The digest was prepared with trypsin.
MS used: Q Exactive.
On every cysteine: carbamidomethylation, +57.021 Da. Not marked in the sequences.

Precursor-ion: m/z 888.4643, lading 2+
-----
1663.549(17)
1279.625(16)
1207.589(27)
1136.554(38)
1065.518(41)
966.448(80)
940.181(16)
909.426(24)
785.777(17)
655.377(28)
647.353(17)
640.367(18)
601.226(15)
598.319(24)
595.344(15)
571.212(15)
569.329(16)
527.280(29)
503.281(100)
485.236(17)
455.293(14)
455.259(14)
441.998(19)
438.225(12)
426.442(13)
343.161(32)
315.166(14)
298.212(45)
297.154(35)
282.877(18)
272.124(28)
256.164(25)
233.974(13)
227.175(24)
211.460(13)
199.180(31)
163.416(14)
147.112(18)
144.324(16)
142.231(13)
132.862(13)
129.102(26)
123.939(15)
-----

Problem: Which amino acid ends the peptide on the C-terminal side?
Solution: That is lysine (K).

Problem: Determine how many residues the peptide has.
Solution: It has 18 residues.

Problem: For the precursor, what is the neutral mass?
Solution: Applying (m/z − 1.00728) × 2 yields 1774.914 Da.

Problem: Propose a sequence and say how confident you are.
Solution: LLAAEAAAVGYQDPSTAK
Confidence in the match: near certain, 99%
Lower-ranked matches: none found

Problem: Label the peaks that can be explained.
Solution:
- 147.112: y(1)
- 503.281: y(5)
- 909.426: y(8)
- 966.448: y(9)
- 1065.518: y(10)
- 1136.554: y(11)
- 1207.589: y(12)
- 227.175: b(2)
- 298.212: b(3)
- 569.329: b(6)
- 640.367: b(7)
- 129.102: y(1)-H2O
- 199.180: a(2)
- 256.164: internal LAA
- 272.124: internal AAE
- 343.161: internal AAEA

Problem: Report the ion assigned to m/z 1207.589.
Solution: At m/z 1207.589 the ion is y(12), which denotes the last 12 residues (AAVGYQDPSTAK), charge 1+.

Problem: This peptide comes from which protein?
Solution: Desmoplakin b (LOC115591463, A0A671W225), residues 2062 to 2079.

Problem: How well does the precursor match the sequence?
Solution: The m/z calculates to 888.4623, so the error is +2.2 ppm.